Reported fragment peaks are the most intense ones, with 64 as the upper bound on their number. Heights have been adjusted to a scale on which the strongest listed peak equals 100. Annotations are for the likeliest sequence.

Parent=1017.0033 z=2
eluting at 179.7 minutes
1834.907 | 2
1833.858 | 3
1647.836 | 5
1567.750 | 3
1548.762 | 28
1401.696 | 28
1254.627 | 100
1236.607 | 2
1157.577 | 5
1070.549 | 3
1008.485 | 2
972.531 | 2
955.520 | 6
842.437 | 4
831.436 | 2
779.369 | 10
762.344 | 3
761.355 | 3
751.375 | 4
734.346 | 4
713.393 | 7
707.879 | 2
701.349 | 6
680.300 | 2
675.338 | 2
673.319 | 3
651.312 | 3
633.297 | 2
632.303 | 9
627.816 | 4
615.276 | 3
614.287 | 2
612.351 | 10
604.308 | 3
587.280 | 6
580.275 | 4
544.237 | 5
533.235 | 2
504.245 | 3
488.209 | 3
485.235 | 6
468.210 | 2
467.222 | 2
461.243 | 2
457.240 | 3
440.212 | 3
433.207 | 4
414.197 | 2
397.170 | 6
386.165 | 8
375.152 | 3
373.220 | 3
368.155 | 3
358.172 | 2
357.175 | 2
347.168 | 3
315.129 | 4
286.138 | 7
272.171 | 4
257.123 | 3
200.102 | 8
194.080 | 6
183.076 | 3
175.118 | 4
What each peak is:
1254.63 → y(12)
1401.70 → y(13)
1548.76 → y(14)
779.37 → b(7)
612.35 → y(6)
632.30 → b(6)
386.17 → b(4)
200.10 → b(2)
713.39 → y(7)
286.14 → internal-GEV
955.52 → y(9)
701.35 → y(13)^2+
485.24 → b(5)
1647.84 → y(15)
1157.58 → y(11)
175.12 → y(1)
751.38 → a(7)
627.82 → y(12)^2+
433.21 → internal-GEVF
842.44 → y(8)
272.17 → y(2)
315.13 → internal-QGE
373.22 → y(3)
457.24 → a(5)
604.31 → a(6)
257.12 → b(3)
762.34 → b(7)-NH3
615.28 → b(6)-NH3
761.36 → b(7)-H2O
1070.55 → y(10)
183.08 → b(2)-NH3
368.16 → b(4)-H2O
1236.61 → y(12)-H2O
1008.49 → precursor-NH3^2+
468.21 → b(5)-NH3
467.22 → b(5)-H2O
358.17 → a(4)
614.29 → b(6)-H2O
414.20 → internal-QGEV
Peptide matches:
1. AQGEVFFPSDLETPAATPR - firm
PTMs: none
Error: +0.9 ppm
Explained intensity: 80%
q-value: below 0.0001
Residues the ladder does not order: A1-Q2, P14-A16

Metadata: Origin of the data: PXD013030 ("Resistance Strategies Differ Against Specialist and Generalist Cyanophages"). Cleavage enzyme: trypsin. Fragment spectra were generated by HCD and measured on Q Exactive.